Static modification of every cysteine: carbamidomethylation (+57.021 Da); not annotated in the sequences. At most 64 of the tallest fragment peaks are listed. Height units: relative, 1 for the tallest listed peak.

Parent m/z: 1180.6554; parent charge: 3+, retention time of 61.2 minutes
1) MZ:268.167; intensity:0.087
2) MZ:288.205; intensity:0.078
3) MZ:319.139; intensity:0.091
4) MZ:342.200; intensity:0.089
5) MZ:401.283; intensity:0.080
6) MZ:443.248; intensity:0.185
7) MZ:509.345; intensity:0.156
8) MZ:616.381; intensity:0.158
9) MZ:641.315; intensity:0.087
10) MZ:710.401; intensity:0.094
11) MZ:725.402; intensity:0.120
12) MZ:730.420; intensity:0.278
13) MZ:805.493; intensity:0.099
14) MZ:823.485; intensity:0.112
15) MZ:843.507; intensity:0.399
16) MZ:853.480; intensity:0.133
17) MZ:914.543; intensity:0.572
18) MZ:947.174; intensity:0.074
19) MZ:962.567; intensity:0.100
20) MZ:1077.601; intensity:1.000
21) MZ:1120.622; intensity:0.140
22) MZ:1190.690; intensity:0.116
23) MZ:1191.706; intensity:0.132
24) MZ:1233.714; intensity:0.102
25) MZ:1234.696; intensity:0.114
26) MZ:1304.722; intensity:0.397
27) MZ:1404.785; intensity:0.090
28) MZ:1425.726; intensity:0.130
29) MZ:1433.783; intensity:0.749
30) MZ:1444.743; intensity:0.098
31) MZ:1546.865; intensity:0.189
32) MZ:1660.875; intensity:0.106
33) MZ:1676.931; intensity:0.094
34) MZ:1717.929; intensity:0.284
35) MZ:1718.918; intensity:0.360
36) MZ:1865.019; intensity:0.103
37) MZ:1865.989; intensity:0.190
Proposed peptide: IIDTPGLLKPEQVSALFGNIENIYALNSQLLR
How sure: confident, 99%
Calculated monoisotopic mass: 3538.9399 Da
Matched intensity: 79%
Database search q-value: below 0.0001
Protein: Pleckstrin homology domain-containing family G member 3 (PLEKHG3, A1L390)
Position in protein: 123-154
Taxon: Homo sapiens
Order taken from the database: I1-D3, P5-L7, K9-V13, S14-L16, S28-Q29, L31-R32
Interpreted peaks:
* 1077.601 = y9
* 1433.783 = y12
* 914.543 = y8
* 843.507 = y7
* 1304.722 = y11
* 1718.918 = y15 isotope
* 1717.929 = y15
* 730.420 = y6
* 1546.865 = y13
* 443.248 = b4
* 616.381 = y5
* 509.345 = internal PGLLK
* 1190.690 = y10
* 823.485 = b8
* 1660.875 = y14
* 1865.019 = y16
* 805.493 = b8-H2O
* 710.401 = b7
* 319.139 = internal FGN
* 1404.785 = b13
* 342.200 = b3
* 268.167 = internal PGL
* 401.283 = y3
* 288.205 = y2

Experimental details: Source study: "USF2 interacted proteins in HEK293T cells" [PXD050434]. The sample derives from Homo sapiens. Recorded for this sample: strain: HEK293T; material: cells; genotype: overexpression of GFP-USF2; treatment: GFP-Trap pull-down (bait GFP-USF2); extract: GFP-Trap eluate. Proteolytic enzyme: trypsin. Setup: Orbitrap Exploris 240, HCD.